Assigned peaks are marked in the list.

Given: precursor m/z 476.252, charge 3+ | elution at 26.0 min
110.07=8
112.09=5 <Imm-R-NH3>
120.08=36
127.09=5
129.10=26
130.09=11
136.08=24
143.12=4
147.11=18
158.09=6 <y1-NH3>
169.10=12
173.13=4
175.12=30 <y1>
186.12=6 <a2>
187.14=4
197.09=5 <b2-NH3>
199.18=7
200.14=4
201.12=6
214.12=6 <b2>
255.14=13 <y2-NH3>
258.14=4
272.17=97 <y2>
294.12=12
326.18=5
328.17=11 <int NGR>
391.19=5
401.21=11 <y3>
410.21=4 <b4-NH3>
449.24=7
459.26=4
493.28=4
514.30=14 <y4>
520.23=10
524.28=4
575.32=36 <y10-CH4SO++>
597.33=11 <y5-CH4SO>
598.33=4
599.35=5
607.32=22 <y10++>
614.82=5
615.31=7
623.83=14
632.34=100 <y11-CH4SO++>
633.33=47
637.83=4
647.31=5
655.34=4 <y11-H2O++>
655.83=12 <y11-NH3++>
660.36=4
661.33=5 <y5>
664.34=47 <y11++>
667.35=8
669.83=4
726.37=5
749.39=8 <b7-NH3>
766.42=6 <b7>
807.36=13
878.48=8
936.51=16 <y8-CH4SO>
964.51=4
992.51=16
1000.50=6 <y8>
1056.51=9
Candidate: VNGRPLEM[Oxidation]IEPR (confident, 99%)
Elemental formula: C60H103N19O19S | Matched intensity: 56% | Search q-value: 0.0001 | Protein match: Small ribosomal subunit protein uS9 (RPS16, P62249) | Observed mass: 1425.734 Da | Order taken from the database: G3-R4, P5-E7

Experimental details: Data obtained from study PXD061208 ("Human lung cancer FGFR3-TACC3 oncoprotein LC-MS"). Source organism: Homo sapiens. Conditions of this sample: strain: A549; material: cell lysate immunoprecipitate; genotype: FGFR3 overexpression; extract: anti-FLAG immunoprecipitation. Digestion: trypsin. Note that the data were acquired on Orbitrap Exploris 480 with HCD fragmentation.